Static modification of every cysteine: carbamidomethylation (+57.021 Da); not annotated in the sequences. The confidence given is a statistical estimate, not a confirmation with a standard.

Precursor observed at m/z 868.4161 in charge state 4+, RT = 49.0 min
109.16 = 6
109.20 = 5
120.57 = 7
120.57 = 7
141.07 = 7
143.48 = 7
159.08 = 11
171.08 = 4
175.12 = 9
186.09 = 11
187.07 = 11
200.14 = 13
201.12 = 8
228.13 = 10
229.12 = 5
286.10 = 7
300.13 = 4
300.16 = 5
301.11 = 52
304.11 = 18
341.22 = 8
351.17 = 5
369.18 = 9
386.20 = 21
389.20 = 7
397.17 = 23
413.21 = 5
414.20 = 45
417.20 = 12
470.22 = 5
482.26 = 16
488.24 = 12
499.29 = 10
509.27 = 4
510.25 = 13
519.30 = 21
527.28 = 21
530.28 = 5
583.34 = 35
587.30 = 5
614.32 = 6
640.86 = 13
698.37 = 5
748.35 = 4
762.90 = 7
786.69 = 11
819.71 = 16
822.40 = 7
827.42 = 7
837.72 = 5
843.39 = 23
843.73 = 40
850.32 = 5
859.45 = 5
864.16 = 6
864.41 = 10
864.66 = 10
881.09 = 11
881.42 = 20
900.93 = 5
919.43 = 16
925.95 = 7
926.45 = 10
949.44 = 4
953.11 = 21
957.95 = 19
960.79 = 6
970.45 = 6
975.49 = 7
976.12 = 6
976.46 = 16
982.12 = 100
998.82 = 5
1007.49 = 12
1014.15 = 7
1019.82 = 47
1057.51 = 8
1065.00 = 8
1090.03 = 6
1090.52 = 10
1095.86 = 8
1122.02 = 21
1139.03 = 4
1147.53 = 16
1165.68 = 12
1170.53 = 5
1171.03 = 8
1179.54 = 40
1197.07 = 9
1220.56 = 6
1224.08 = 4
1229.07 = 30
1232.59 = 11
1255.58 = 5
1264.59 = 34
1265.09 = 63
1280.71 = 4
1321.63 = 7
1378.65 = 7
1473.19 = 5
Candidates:
1. NAN(+0.98)LISTDIAVDNDVNM(+15.99)EEDDKPGPSRPATVR [toss-up]
2. N(+0.98)ANLISTDIAVDNDVNM(+15.99)EEDDKPGPSRPATVR [long shot]
Localization is not certain.
Protein match: Condensin complex subunit capg-1 (capg-1, G5EFJ4); Residues: 1055-1086; Protein's organism: Caenorhabditis elegans
Ion assignments, taking the likeliest candidate: 175.12 y1+, 519.30 y10++, 1165.68 y11+, 583.34 y11++, 1280.71 y12+, 640.86 y12++, 698.37 y13++, 762.90 y14++, 827.42 y15++, 900.93 y16++, 957.95 y17++, 1007.49 y18++, 1065.00 y19++, 1122.02 y20++, 748.35 y20+++, 1179.54 y21++, 786.69 y21+++, 1229.07 y22++, 819.71 y22+++, 1264.59 y23++, 843.39 y23+++, 881.09 y24+++, 1378.65 y25++, 919.43 y25+++, 953.11 y26+++, 982.12 y27+++, 1019.82 y28+++, 1057.51 y29+++, 1095.86 y30+++, 186.09 b2+, 301.11 b3+, 414.20 b4+, 527.28 b5+, 614.32 b6+, 925.95 y17-CH4SO++, 949.44 y17-NH3++, 975.49 y18-CH4SO++, 1147.53 y21-CH4SO++, 1170.53 y21-H2O++, 1171.03 y21-NH3++, 1197.07 y22-CH4SO++, 1220.56 y22-NH3++, 1232.59 y23-CH4SO++, 1255.58 y23-H2O++, 397.17 b4-NH3+, 509.27 b5-H2O+, 510.25 b5-NH3+, 926.45 b9-NH3+, 386.20 a4+, 499.29 a5+, 864.16 parent-NH3++++, 159.08 AN(+0.98)-CO internal, 187.07 AN(+0.98) internal, 201.12 IS internal, 229.12 N(+0.98)L internal, 286.10 STD-H2O internal, 300.16 AN(+0.98)L internal, 304.11 STD internal, 417.20 ISTD internal, 843.73 y23+++ M+1, 864.41 parent-NH3++++ M+1, 864.66 parent-NH3++++ M+2, 881.42 y24+++ M+1, 1265.09 y23++ M+1

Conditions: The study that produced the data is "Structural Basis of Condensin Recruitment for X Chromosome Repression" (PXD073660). Organism of origin: Caenorhabditis elegans. Sample details: treatment: BS3 cross-linking; dose: 0.5 mM BS3; extract: in-gel trypsin digest of cross-linked bands. Digestion was done with trypsin. For these measurements the instrument was Orbitrap Ascend.